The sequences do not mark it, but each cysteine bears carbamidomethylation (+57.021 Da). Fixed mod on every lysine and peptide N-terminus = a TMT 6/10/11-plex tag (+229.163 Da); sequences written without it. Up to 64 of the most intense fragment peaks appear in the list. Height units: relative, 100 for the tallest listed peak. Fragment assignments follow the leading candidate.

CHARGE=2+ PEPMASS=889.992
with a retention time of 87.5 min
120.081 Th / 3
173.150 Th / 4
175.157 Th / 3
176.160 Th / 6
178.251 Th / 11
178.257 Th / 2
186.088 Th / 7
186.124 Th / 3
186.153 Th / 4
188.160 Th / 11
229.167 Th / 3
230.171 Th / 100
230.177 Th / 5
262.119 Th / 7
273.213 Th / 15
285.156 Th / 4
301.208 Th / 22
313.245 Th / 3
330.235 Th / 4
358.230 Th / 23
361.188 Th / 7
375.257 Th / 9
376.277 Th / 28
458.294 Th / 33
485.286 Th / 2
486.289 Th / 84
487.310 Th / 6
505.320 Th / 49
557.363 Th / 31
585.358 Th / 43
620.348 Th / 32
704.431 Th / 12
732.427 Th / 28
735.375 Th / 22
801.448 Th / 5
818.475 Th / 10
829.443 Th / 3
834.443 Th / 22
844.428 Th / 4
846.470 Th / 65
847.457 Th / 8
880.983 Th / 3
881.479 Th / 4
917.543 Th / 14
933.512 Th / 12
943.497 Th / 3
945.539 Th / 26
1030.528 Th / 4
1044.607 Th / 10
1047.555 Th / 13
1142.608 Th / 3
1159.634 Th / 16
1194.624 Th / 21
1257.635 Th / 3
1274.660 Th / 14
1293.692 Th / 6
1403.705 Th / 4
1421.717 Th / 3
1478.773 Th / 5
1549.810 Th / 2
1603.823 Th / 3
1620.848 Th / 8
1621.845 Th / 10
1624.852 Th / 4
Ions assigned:
120.08,Imm-F
186.09,int. GQ
230.17,tag ion
262.12,int. FN
273.21,a1
285.16,int. GQV
301.21,b1
330.24,a2
358.23,b2
361.19,int. VFN
376.28,y1
458.29,a3
486.29,b3
487.31,y2-H2O
505.32,y2
557.36,a4
585.36,b4
620.35,y3
704.43,a5
732.43,b5
735.38,y4
818.48,a6
829.44,b6-NH3
834.44,y5
846.47,b6
880.98,precursor-H2O++
881.48,precursor-NH3++
917.54,a7
933.51,y6
945.54,b7
1030.53,y7-NH3
1044.61,b8
1047.56,y7
1142.61,b9-NH3
1159.63,b9
1194.62,y8
1257.64,b10-NH3
1274.66,b10
1293.69,y9
1403.71,b11
1478.77,y11
Leading candidate: AGQVFNVVDDEK
Chance of being right: 0.99
Monoisotopic mass: 1777.9616 Da
Intensity explained: 87%
Bonds covered: 11 of 11
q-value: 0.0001
Observed mass: 1777.969 Da
Order taken from the database: none

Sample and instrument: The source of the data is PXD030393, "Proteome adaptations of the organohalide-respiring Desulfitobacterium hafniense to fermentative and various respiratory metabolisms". Sampled organism(s): Desulfitobacterium hafniense DCB-2. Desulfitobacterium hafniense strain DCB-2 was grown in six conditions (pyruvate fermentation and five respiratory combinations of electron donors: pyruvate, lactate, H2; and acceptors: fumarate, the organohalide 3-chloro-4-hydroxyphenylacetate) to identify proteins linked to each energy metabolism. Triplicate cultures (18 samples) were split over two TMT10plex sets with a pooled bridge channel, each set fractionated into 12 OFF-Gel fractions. The sample: strain: DCB-2; material: cells; extract: OFF-Gel peptide fraction; fraction: 01. enzyme=trypsin. Mass spectrometer Orbitrap Fusion Lumos, fragmentation HCD.